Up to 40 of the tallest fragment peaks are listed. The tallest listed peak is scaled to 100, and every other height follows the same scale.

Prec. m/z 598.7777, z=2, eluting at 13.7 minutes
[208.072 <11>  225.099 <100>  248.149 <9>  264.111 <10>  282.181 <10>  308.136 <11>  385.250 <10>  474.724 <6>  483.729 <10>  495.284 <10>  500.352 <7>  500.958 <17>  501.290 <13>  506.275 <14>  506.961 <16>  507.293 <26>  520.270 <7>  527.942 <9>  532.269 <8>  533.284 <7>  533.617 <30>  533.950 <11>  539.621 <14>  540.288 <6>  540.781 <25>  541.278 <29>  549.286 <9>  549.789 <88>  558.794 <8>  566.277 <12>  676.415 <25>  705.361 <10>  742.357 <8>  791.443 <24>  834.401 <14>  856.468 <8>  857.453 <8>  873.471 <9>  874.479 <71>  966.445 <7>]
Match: SHT(ph)DER(+6)PHK(+4)
P(correct): 0.99
Also possible: -
Mods: phosphorylation on T3, a heavy SILAC label on R6 and a SILAC label on K9
Molecular formula: C39[13C]6H68[2H]4N17O19P
Precursor error: +2.3 ppm
Matched intensity: 48%
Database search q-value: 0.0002
Measured neutral mass: 1195.541 Da
Order not shown by the fragments: S1-H2, E5-R6, P7-K9
Fragment annotation: y3 = 385.25, y5 = 676.42, y6 = 791.44, b2 = 225.10, y7-H3PO4 = 874.48, y8-H3PO4²⁺ = 506.28, b3-H3PO4 = 308.14, b8-H3PO4²⁺ = 474.72, parent-H3PO4²⁺ = 549.79

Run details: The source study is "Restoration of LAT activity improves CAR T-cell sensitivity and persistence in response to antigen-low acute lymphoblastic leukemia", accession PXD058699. The specimen is from Homo sapiens. Conditions of this sample: strain: Jurkat (CD22BBz CAR clone) co-incubated with NALM6; material: cells; time: 15 min co-incubation; extract: phosphopeptides (TiO2 and Fe-NTA enrichment); fraction: high pH fraction 11. Enzymatic digestion was performed using trypsin. Instrument and fragmentation method: Q Exactive HF-X, HCD.